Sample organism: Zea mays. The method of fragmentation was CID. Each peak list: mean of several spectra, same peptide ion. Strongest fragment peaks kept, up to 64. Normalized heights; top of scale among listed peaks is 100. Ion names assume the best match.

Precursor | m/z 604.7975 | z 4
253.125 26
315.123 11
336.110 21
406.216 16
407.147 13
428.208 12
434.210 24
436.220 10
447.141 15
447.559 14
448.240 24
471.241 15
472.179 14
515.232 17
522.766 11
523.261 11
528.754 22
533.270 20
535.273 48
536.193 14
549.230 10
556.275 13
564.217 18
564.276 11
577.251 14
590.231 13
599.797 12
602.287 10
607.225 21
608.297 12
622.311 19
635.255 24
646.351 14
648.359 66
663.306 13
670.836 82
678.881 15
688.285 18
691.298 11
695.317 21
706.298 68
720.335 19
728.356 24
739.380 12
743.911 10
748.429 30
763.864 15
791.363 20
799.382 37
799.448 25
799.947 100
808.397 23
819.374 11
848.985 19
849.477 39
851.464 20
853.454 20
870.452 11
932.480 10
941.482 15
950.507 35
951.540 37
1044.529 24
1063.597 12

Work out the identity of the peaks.
253.125 [y2 +PH], 471.241 [y4 +AF], 608.297 [y5 +H], 695.317 [y6 +S], 808.397 [y7 +I], 1044.529 [y9 +HV], 522.766 [y9^2], 622.311 [y12^2 +AGA], 670.836 [y13^2 +P], 447.559 [y13^3], 728.356 [y14^2 +D], 763.864 [y15^2 +A], 799.382 [y16^2 +A], 533.270 [y16^3], 564.217 [b5], 635.255 [b6 +A], 706.298 [b7 +A], 819.374 [b8 +I], 688.285 [b7-H2O], 315.123 [internal-GDAA], 336.110 [internal-YGD], 407.147 [internal-YGDA], 434.210 [internal-PAGAH], 523.261 [y9^2 M+1]

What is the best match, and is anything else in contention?
VEYGDAAIAADPAGAHVISHAFPH, probability 99%

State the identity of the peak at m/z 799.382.
At m/z 799.382 the ion is y16^2, which denotes the last 16 residues (AADPAGAHVISHAFPH), charge 2+.

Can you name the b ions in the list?
b5, b6, b7 and b8.

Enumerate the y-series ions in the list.
y2, y4, y5, y6, y7, y9, y12, y13, y14, y15 and y16.